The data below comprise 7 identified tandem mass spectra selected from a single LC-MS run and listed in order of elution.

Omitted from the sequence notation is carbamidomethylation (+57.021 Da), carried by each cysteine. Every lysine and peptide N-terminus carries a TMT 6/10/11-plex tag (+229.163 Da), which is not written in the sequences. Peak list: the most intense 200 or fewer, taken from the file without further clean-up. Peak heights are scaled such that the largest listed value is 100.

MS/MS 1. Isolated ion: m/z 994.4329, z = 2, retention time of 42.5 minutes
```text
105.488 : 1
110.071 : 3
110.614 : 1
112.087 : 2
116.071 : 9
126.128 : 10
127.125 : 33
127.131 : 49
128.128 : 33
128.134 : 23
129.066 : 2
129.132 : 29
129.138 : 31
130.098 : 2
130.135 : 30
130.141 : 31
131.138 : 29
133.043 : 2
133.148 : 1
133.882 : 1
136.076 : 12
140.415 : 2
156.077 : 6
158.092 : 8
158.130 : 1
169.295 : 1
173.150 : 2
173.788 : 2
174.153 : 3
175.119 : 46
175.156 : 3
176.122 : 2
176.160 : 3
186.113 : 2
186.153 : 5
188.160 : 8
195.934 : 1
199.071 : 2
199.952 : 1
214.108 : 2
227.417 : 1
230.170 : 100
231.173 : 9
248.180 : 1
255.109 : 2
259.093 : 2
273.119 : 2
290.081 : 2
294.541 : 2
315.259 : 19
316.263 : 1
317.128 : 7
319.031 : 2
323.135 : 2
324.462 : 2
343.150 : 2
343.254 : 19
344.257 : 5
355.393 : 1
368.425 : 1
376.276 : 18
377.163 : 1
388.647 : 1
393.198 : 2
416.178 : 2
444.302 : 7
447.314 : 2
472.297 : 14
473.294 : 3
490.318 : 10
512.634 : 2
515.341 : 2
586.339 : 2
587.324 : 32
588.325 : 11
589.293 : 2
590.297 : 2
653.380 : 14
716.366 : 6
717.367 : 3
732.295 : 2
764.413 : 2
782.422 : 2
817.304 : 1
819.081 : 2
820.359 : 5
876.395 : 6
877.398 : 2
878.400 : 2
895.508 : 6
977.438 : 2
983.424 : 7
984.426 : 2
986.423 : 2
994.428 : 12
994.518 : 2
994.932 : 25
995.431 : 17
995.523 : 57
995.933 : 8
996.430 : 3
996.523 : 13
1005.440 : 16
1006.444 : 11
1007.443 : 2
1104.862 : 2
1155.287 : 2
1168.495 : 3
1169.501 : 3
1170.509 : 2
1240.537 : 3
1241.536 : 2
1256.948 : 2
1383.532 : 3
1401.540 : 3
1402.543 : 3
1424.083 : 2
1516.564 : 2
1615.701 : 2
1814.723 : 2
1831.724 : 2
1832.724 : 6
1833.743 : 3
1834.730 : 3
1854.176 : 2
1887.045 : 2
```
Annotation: cleaved tag 230.17; tag reporter 127.13; y1+ 175.12; tag reporter 128.13; tag reporter 127.13; b3+ 587.32; tag reporter 130.14; tag reporter 129.14; tag reporter 130.14; tag reporter 129.13; tag reporter 131.14; prec++ isotope 994.93; tag reporter 128.13; b1+ 343.25; a1+ 315.26; prec++ 2nd isotope 995.43; b6+ 1005.44; b2+ 472.30; prec++ 994.43; immonium Y 136.08; b6+ isotope 1006.44; b3+ isotope 588.33; tag reporter 126.13; cleaved tag isotope 231.17; prec++ 3rd isotope 995.93; y1-NH3+ 158.09; a2+ 444.30; int. CGV 317.13; y8+ 983.42; b4+ 716.37; b5+ 876.40; y7+ 820.36; b1+ isotope 344.26; y11+ isotope 1402.54; b7+ 1168.50; y11-H2O+ 1383.53; b7+ isotope 1169.50; y11+ 1401.54; b4+ isotope 717.37; b6+ 2nd isotope 1007.44; immonium R-NH3 112.09; y12+ 1516.56; a6+ 977.44; y2-NH3+ 273.12; b7+ 2nd isotope 1170.51; y5+ 589.29; int. E(+14.02)D 259.09; y6-NH3+ 732.30; b5+ isotope 877.40; y8+ isotope 984.43; y1+ isotope 176.12; int. EC 290.08; immonium C(cam) 133.04; y3-NH3+ 416.18; a1+ isotope 316.26
Proposed peptide: LEDECEYACGVE(+14.02)DR [strong, 85%]

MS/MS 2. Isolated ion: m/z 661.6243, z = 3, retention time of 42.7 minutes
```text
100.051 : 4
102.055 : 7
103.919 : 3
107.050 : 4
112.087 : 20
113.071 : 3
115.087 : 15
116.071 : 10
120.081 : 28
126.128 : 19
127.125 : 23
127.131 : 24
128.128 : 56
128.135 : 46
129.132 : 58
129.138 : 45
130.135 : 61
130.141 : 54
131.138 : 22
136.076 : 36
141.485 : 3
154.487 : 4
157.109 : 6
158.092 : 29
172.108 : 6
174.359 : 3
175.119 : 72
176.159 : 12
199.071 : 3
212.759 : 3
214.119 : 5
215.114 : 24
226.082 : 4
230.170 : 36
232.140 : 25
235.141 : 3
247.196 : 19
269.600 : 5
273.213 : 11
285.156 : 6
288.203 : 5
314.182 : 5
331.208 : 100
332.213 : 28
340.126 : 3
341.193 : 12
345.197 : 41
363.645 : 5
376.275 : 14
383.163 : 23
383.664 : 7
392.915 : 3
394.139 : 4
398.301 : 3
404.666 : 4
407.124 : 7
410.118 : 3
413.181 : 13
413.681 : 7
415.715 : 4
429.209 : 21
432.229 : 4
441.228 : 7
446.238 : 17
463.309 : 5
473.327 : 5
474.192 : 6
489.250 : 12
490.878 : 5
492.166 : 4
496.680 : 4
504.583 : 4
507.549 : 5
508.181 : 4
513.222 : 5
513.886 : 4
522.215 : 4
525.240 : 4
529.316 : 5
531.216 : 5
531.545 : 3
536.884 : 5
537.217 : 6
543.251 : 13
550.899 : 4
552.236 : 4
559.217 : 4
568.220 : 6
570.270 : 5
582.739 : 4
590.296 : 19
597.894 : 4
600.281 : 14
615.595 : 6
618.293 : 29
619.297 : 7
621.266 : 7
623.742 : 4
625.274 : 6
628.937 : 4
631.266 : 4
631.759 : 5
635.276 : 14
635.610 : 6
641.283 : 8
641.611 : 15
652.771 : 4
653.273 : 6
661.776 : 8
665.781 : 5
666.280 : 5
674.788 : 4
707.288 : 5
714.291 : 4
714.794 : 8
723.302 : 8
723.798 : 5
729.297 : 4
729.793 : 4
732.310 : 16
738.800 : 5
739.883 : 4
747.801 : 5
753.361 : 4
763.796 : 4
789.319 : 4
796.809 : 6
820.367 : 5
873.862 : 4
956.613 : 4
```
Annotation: y3+ 331.21; y1+ 175.12; tag reporter 130.14; tag reporter 129.13; tag reporter 128.13; tag reporter 130.14; tag reporter 128.14; tag reporter 129.14; b1+ 345.20; immonium Y 136.08; cleaved tag 230.17; b4+ 618.29; y1-NH3+ 158.09; y3+ isotope 332.21; immonium F 120.08; y2+ 232.14; y2-NH3+ 215.11; tag reporter 127.13; tag reporter 127.13; tag reporter 131.14; immonium R-NH3 112.09; a4+ 590.30; tag reporter 126.13; b4-H2O+ 600.28; y7++ 413.18; b3+ 489.25; b4+ isotope 619.30; y7++ isotope 413.68; immonium E 102.06; y1-H2O+ 157.11; y6++ 363.65; y12-H2O++ 738.80; y3-NH3+ 314.18; b2+ 432.23; y7-NH3++ 404.67
Proposed peptide: DSGEYTFEVQNDVGR with a calcium ion in place of two protons (+37.947 Da); the site is not settled [strong, 90%]

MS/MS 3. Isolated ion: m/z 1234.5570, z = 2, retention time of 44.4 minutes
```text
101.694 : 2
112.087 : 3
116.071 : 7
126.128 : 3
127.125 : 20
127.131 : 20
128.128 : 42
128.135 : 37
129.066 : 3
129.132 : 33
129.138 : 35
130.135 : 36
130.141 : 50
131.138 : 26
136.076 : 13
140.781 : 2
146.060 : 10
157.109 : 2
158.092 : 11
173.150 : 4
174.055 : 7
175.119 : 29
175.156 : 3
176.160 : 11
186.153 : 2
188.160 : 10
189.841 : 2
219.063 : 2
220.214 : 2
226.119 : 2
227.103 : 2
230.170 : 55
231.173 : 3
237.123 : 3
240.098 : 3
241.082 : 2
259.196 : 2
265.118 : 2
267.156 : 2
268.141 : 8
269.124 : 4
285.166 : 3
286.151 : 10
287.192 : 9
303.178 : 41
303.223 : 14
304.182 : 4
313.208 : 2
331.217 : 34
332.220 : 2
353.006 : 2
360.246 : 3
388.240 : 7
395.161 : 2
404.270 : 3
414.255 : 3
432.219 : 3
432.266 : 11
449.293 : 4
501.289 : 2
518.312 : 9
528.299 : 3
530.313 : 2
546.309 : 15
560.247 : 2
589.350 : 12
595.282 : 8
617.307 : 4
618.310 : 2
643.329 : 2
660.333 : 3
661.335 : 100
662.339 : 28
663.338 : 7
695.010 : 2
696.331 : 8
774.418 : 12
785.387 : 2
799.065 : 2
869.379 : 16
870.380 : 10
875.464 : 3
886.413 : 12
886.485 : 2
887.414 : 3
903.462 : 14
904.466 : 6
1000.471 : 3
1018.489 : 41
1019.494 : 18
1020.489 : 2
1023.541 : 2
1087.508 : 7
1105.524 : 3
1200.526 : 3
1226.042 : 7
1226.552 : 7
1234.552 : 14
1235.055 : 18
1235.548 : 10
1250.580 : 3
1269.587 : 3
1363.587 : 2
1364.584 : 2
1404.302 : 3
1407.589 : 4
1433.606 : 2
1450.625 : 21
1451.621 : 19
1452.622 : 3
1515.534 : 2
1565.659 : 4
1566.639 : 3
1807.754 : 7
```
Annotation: b4+ 661.34; cleaved tag 230.17; tag reporter 130.14; tag reporter 128.13; b7+ 1018.49; y2+ 303.18; tag reporter 128.14; tag reporter 130.14; tag reporter 129.14; b1+ 331.22; tag reporter 129.13; y1+ 175.12; b4+ isotope 662.34; tag reporter 131.14; y11+ 1450.63; tag reporter 127.13; tag reporter 127.13; y11+ isotope 1451.62; b7+ isotope 1019.49; prec++ isotope 1235.06; y6-NH3+ 869.38; b3+ 546.31; prec++ 1234.55; b6+ 903.46; a1+ 303.22; immonium Y 136.08; y6+ 886.41; b5+ 774.42; b2+ 432.27; y1-NH3+ 158.09; y6-NH3+ isotope 870.38; y2-NH3+ 286.15; prec++ 2nd isotope 1235.55; a3+ 518.31; y5+ 696.33; y4+ 595.28; b8-H2O+ 1087.51; prec-NH3++ isotope 1226.55; b4+ 2nd isotope 663.34; prec-NH3++ 1226.04; b6+ isotope 904.47; y12+ 1565.66; y2+ isotope 304.18; a6+ 875.46; y9+ 1200.53; int. TY-CO 237.12; immonium R-NH3 112.09; b2-H2O+ 414.26; y6+ isotope 887.41; y3+ 432.22; tag reporter 126.13; b7-H2O+ 1000.47; b9-H2O+ 1250.58; y11+ 2nd isotope 1452.62; a2+ 404.27; b8+ 1105.52; b3-H2O+ 528.30; cleaved tag isotope 231.17; y2-H2O+ 285.17; b7+ 2nd isotope 1020.49; y10+ 1363.59; y10+ isotope 1364.58; b4-H2O+ 643.33; y11-NH3+ 1433.61; b1+ isotope 332.22; y1-H2O+ 157.11; int. TY 265.12
Proposed peptide: TTNDLEDSYGQEW(+3.99)TYEQR [strong, 90%]

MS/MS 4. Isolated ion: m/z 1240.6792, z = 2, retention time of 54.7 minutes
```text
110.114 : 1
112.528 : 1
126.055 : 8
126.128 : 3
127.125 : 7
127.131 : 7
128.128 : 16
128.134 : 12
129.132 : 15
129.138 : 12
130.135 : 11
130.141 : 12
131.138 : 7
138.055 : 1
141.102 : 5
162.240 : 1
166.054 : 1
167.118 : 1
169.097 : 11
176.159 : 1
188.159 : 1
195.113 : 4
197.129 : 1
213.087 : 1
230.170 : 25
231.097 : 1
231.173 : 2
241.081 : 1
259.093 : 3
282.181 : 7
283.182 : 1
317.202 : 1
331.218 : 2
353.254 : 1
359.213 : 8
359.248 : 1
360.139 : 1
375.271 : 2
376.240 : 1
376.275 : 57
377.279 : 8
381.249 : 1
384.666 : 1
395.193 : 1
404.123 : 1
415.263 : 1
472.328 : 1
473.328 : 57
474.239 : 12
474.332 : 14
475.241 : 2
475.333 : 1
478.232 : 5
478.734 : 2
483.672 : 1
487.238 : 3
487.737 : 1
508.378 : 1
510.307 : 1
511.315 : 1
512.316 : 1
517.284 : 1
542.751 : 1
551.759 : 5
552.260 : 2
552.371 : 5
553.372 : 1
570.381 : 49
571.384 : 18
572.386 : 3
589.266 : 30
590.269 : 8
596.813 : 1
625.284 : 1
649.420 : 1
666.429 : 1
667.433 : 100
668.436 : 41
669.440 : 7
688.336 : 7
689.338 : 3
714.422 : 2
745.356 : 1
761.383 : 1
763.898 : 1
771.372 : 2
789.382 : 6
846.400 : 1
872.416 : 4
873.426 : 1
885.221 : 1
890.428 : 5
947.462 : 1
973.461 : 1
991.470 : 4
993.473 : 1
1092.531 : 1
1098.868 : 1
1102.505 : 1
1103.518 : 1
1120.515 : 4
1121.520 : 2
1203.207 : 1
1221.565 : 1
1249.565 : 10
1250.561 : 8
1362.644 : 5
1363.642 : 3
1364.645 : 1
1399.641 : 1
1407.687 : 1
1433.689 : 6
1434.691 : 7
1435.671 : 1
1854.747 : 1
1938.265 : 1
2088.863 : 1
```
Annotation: y4+ 667.43; y1+ 376.28; y2+ 473.33; y3+ 570.38; y4+ isotope 668.44; b3+ 589.27; cleaved tag 230.17; y3+ isotope 571.38; tag reporter 128.13; tag reporter 129.13; y2+ isotope 474.33; b2+ 474.24; tag reporter 128.13; tag reporter 129.14; tag reporter 130.14; tag reporter 130.14; int. AP 169.10; b9+ 1249.57; b9+ isotope 1250.56; b3+ isotope 590.27; b1+ 359.21; y1+ isotope 377.28; b4+ 688.34; y4+ 2nd isotope 669.44; int. LAP 282.18; b11+ isotope 1434.69; tag reporter 127.13; tag reporter 131.14; tag reporter 127.13; b5+ 789.38; b11+ 1433.69; b6+ 890.43; y3-H2O+ 552.37; int. AP-CO 141.10; b10+ 1362.64; b8+ 1120.52; b6-H2O+ 872.42; int. PP 195.11; b7+ 991.47; int. EE 259.09; b10+ isotope 1363.64; b4+ isotope 689.34; tag reporter 126.13; y3+ 2nd isotope 572.39; b5-H2O+ 771.37; a1+ 331.22; b8+ isotope 1121.52; b2+ isotope 475.24; cleaved tag isotope 231.17; b10+ 2nd isotope 1364.65; a9+ 1221.57; b7-H2O+ 973.46; b8-H2O+ 1102.51; y3-H2O+ isotope 553.37; int. TEE 360.14; b8-H2O+ isotope 1103.52; y2+ 2nd isotope 475.33; int. VP 197.13; int. PP-CO 167.12; int. PALV 381.25; a8+ 1092.53; int. TE-H2O 213.09; y1-NH3+ 359.25; a5+ 761.38; y4-H2O+ 649.42; int. EE-H2O 241.08; b6-H2O+ isotope 873.43; int. TE 231.10; int. LAP isotope 283.18
Proposed peptide: EDDVTTTEELAPALVPPPK [very strong, 99%]

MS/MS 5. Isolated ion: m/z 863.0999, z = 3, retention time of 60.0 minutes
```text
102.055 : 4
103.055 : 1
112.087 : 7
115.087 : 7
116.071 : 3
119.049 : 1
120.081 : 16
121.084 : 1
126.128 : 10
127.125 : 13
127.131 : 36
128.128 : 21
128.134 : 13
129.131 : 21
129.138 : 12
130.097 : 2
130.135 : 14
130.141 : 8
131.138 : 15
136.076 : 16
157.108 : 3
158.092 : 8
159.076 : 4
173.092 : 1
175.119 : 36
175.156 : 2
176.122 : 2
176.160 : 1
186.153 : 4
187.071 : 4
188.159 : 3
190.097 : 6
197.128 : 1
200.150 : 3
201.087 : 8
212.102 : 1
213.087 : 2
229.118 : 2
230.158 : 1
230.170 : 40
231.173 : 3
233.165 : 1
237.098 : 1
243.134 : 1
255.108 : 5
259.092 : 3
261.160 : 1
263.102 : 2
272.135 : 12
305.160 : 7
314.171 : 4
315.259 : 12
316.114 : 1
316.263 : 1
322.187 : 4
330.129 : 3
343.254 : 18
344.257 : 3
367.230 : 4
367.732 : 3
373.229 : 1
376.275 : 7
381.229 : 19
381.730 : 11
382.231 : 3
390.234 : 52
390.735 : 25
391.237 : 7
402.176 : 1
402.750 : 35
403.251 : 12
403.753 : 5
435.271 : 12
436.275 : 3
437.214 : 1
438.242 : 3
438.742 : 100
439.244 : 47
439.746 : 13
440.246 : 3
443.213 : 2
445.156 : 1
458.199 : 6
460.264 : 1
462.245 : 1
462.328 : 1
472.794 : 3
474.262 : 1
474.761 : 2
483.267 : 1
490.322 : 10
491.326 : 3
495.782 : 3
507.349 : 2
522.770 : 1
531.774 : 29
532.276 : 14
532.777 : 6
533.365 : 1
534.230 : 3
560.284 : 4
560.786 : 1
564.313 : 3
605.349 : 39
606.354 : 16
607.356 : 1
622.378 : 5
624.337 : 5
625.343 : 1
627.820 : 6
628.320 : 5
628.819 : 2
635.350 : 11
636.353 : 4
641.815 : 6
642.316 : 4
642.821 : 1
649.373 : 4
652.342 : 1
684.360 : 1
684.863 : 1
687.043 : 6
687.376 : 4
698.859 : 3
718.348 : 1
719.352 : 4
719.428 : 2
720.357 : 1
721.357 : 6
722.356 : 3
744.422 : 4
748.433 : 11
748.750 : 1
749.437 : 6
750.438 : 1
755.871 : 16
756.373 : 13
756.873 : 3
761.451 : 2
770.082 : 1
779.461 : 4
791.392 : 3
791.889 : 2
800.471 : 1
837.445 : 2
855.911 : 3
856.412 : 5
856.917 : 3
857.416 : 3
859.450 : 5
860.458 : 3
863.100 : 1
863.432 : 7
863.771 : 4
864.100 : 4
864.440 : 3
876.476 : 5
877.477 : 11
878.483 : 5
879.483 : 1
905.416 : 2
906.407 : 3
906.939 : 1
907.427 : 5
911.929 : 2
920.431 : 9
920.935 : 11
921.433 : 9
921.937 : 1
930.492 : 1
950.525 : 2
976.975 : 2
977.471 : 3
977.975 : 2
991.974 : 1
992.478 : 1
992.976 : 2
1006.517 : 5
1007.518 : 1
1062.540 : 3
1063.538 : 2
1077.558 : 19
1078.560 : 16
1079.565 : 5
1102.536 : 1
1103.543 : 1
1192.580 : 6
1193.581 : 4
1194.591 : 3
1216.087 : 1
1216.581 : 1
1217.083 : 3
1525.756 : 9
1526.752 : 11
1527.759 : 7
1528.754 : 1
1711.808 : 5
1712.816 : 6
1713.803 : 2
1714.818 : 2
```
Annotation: b5++ 438.74; b5++ isotope 439.24; cleaved tag 230.17; b3+ 605.35; tag reporter 127.13; y1+ 175.12; b7++ 531.77; tag reporter 129.13; tag reporter 128.13; b4++ 381.23; y9+ 1077.56; b1+ 343.25; b11++ 755.87; immonium F 120.08; b3+ isotope 606.35; y9+ isotope 1078.56; immonium Y 136.08; tag reporter 131.14; tag reporter 130.14; b7++ isotope 532.28; tag reporter 127.13; tag reporter 128.13; b11++ isotope 756.37; b5++ 2nd isotope 439.75; a1+ 315.26; tag reporter 129.14; y3+ 435.27; int. DR 272.14; y6+ 748.43; y7+ 877.48; b4++ isotope 381.73; b14++ isotope 920.94; y5+ 635.35; y13+ isotope 1526.75; b2+ 490.32; tag reporter 126.13; b14++ 920.43; y13+ 1525.76; b14++ 2nd isotope 921.43; tag reporter 130.14; y1-NH3+ 158.09; int. AE 201.09; immonium R-NH3 112.09; y13+ 2nd isotope 1527.76; y2-NH3+ 305.16; y10+ 1192.58; b9++ 641.82; y15+ isotope 1712.82; b7++ 2nd isotope 532.78; y6+ isotope 749.44; int. DRN(+0.98)A 458.20; b5+ 876.48; y7+ isotope 878.48; y15++ 856.41; y15+ 1711.81; b5-NH3+ 859.45; y8+ 1006.52; y9+ 2nd isotope 1079.57; y10+ isotope 1193.58; int. ELA 314.17; int. N(+0.98)A 187.07; y2+ 322.19; b9++ isotope 642.32; immonium E 102.06; b4-NH3+ 744.42; int. N(+0.98)A-CO 159.08; y5+ isotope 636.35; b8++ 560.28; int. FDRN(+0.98) 534.23; b5-NH3+ isotope 860.46; y4+ 564.31; cleaved tag isotope 231.17; y3+ isotope 436.28; b15++ isotope 977.47; b11++ 2nd isotope 756.87; b13++ 855.91; b12++ 791.39; b4++ 2nd isotope 382.23; b5++ 3rd isotope 440.25; int. EE 259.09; y1-H2O+ 157.11; y15++ 2nd isotope 857.42; b1+ isotope 344.26; y10+ 2nd isotope 1194.59; y15++ isotope 856.92; int. AEE 330.13; b7+ 1062.54; b2+ isotope 491.33; int. AEEL 443.21; int. ID 229.12; int. FD 263.10; b15++ 2nd isotope 977.98; b4+ 761.45; y16-NH3++ 905.42; b7+ isotope 1063.54; b12++ isotope 791.89; y1+ isotope 176.12; y17++ 2nd isotope 992.98; b15++ 976.98; b8-NH3+ isotope 1103.54; a2+ 462.33; int. IF-CO 233.17; int. EL 243.13; y17++ isotope 992.48; y7+ 2nd isotope 879.48; b6-NH3+ 930.49; int. AE-CO 173.09; b6++ 474.26; y17++ 991.97; y8+ isotope 1007.52; b3+ 2nd isotope 607.36; b8++ isotope 560.79; a1+ isotope 316.26; immonium F isotope 121.08; y13+ 3rd isotope 1528.75; b8-NH3+ 1102.54; b9++ 2nd isotope 642.82; prec+++ 863.10; int. DAE 316.11; int. DAEE 445.16; b7-H2O++ 522.77; b14++ 3rd isotope 921.94; int. IF 261.16; y6+ 2nd isotope 750.44
Proposed peptide: IFDRN(+0.98)ADGYIDAEELAEIFR [very strong, 99%]

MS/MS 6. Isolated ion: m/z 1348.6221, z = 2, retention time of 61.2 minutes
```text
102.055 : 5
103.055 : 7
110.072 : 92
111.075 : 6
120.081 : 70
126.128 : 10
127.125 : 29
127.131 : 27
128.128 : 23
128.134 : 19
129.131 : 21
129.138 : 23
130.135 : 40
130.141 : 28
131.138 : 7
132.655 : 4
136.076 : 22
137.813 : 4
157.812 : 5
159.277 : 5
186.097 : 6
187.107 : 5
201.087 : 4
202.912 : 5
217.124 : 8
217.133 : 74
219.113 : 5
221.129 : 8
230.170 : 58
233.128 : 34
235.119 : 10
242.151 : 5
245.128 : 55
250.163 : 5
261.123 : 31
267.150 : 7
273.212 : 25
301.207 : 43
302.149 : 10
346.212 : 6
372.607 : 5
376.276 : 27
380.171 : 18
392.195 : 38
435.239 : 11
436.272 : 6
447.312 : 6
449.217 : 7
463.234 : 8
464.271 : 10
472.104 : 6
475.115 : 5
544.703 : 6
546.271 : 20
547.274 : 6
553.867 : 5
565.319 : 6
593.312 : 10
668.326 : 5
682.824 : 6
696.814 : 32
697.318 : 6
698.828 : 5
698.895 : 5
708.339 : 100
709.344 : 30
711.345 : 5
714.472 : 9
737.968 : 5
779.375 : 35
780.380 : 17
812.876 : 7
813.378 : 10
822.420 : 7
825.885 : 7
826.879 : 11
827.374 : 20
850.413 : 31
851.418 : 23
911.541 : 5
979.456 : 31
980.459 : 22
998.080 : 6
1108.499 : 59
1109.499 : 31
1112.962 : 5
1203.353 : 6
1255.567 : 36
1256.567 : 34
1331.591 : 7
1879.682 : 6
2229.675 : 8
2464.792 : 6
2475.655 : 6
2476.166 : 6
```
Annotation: b4+ 708.34; immonium H 110.07; int. PF-CO 217.13; immonium F 120.08; b8+ 1108.50; cleaved tag 230.17; int. PF 245.13; b1+ 301.21; tag reporter 130.14; int. PFF 392.20; b9+ 1255.57; b5+ 779.38; b9+ isotope 1256.57; int. PY-CO 233.13; b10++ 696.81; int. PY 261.12; b8+ isotope 1109.50; b7+ 979.46; b6+ 850.41; b4+ isotope 709.34; tag reporter 127.13; tag reporter 130.14; tag reporter 127.13; a1+ 273.21; tag reporter 129.14; tag reporter 128.13; b6+ isotope 851.42; b7+ isotope 980.46; immonium Y 136.08; tag reporter 129.13; b12++ isotope 827.37; tag reporter 128.13; b5+ isotope 780.38; b12++ 826.88; b3+ 593.31; b2+ 464.27; tag reporter 126.13; int. HP 235.12; int. PFFA 463.23; tag reporter 131.14; a6+ 822.42; b10++ isotope 697.32; a3+ 565.32; immonium H isotope 111.08; a2+ 436.27; int. FA 219.11; immonium E 102.06; int. PFFATF 711.35; int. AE 201.09
Proposed peptide: AYEDAAEEFHPYIPFFATFDS [very strong, 99%]

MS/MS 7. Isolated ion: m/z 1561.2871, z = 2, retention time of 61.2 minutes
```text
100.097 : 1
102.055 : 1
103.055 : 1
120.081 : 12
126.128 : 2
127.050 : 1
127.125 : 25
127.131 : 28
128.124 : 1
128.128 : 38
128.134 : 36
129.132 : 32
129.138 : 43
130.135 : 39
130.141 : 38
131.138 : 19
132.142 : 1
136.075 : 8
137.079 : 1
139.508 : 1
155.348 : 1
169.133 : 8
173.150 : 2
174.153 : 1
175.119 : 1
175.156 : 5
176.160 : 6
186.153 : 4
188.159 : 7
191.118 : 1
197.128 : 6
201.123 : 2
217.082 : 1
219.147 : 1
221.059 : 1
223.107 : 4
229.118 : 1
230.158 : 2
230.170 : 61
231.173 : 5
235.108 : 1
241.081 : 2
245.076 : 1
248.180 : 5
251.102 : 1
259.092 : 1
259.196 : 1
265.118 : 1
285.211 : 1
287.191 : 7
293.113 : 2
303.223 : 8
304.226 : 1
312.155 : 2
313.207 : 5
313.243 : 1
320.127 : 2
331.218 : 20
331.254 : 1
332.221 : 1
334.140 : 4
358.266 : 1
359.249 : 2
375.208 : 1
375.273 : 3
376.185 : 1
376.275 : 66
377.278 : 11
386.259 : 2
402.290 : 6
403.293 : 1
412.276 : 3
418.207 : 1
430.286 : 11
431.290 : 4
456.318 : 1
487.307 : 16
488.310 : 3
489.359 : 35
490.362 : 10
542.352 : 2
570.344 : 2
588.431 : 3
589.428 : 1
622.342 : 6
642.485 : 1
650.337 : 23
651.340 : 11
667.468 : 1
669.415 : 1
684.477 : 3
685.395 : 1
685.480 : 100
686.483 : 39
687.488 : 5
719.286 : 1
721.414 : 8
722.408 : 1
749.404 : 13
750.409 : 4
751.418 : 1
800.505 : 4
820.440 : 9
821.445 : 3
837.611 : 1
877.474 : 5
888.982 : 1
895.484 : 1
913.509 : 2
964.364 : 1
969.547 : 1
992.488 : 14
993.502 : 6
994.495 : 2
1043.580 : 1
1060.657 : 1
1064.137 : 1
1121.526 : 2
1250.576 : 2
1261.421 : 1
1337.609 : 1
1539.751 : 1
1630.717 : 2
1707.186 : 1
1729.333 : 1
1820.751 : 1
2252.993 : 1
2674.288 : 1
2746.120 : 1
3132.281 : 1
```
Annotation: y4+ 685.48; y1+ 376.28; cleaved tag 230.17; tag reporter 129.14; y4+ isotope 686.48; tag reporter 130.14; tag reporter 130.14; tag reporter 128.13; tag reporter 128.13; y2+ 489.36; tag reporter 129.13; tag reporter 127.13; tag reporter 127.13; b4+ 650.34; b1+ 331.22; tag reporter 131.14; b3+ 487.31; b8+ 992.49; b5+ 749.40; immonium F 120.08; b2+ 430.29; y1+ isotope 377.28; b4+ isotope 651.34; y2+ isotope 490.36; b6+ 820.44; a1+ 303.22; immonium Y 136.08; a5+ 721.41; int. PV-CO 169.13; int. PV 197.13; a2+ 402.29; a4+ 622.34; y4+ 2nd isotope 687.49; cleaved tag isotope 231.17; b5+ isotope 750.41; int. SY-CO 223.11; int. M(+31.99)VA 334.14; y5+ 800.51; b2+ isotope 431.29; y3+ 588.43; b3+ isotope 488.31; b6+ isotope 821.45; b2-H2O+ 412.28; b9+ 1121.53; int. DPV 312.16; int. YE 293.11; b10+ 1250.58; tag reporter 126.13; y1-NH3+ 359.25; int. EV-CO 201.12; int. VGM(+31.99) 320.13; int. EE-H2O 241.08; y7+ 1060.66; tag reporter 128.12; int. ES 217.08; immonium Y isotope 137.08; y4-H2O+ 667.47; int. GM(+31.99) 221.06; y1-H2O+ 358.27; a1+ isotope 304.23; int. EE 259.09; b11+ 1337.61; y22-H2O+ 2674.29; b5+ 2nd isotope 751.42; int. DE 245.08; a2+ isotope 403.29; int. SY 251.10; int. EVF 376.19; immonium E 102.06; int. YE-CO 265.12; b1+ isotope 332.22; int. EV 229.12; tag reporter isotope 132.14
Proposed peptide: TVGM(+31.99)VAGDEESYEVFADLFDPVIK [strong, 90%]

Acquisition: The sample was prepared from Mus musculus. Conditions of this sample: strain: C57BL/6 background; material: tibialis anterior muscle; health: mixed: healthy and Duchenne muscular dystrophy models; time: 16 weeks of age; multiplexed genotypes: wild type, mdx, mdx52 (3 mice each); fraction: IEF fraction 06. Peptides were generated by digestion with trypsin. Peptides were fragmented with HCD and the spectra were recorded on Q Exactive.